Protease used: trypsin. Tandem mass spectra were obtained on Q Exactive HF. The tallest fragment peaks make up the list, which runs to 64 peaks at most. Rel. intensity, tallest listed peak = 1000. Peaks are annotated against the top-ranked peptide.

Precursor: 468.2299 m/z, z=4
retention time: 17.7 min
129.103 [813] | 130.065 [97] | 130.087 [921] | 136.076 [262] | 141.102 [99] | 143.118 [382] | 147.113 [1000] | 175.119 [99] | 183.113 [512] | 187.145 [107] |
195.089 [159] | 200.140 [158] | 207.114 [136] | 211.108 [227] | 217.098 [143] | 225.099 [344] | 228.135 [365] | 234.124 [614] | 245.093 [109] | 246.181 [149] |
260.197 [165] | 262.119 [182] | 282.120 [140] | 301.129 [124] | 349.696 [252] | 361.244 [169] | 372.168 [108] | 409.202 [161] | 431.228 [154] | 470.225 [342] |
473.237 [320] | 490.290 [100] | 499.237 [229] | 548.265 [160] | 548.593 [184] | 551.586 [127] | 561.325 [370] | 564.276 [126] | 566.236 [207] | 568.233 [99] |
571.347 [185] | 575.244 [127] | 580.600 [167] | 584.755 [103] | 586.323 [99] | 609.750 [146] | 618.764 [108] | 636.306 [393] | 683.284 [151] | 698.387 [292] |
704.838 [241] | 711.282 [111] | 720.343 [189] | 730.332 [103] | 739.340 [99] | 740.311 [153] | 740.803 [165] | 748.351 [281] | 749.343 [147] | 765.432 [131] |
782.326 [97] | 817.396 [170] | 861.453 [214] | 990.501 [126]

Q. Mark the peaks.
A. y1 +K (147.113) | y2 +I (260.197) | y3 +T (361.244) | y4 +E (490.290) | y5 +A (561.325) | y6 +H (698.387) | y6++ (349.696) | y7 +Y (861.453) | y7++ (431.228) | y8 +E (990.501) | y9++ +H (564.276) | y11++ +GS (636.306) | y12++ +H (704.838) | y12+++ (470.225) | y13++ +S (748.351) | y13+++ (499.237) | y14+++ +F (548.265) | b2 +LN (228.135) | y1-H2O (129.103) | y1-NH3 (130.087) | y13-H2O++ (739.340) | b2-NH3 (211.108) | a2 (200.140) | int. HG (195.089) | int. SH (225.099) | int. NF-CO (234.124) | int. NF (262.119) | int. SHG (282.120) | int. YH (301.129) | int. FSH (372.168) | imm Y (136.076)

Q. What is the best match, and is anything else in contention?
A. LNFSHGSHEYHAETIK (confident, 99%)